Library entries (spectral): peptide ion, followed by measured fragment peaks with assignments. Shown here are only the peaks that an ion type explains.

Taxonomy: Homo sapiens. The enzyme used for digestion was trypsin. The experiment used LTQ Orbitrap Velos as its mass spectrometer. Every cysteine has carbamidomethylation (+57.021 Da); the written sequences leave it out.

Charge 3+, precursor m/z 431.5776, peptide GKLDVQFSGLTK
BEGIN PEAKS
101.071 : 70 immonium Q
101.107 : 30 immonium K
116.071 : 36 y2-NH3(2+)
120.081 : 999 immonium F
129.102 : 276 y1-H2O
130.086 : 75 y1-NH3
147.113 : 161 y1
186.124 : 61 b2
201.123 : 37 y4-NH3(2+)
230.150 : 44 y2-H2O
248.161 : 100 y2
258.144 : 28 int SGL
281.197 : 42 b3-H2O
414.234 : 86 b4
418.265 : 39 y4
505.294 : 59 y5
513.302 : 37 b5
652.364 : 35 y6
END PEAKS
ID confidence: 99%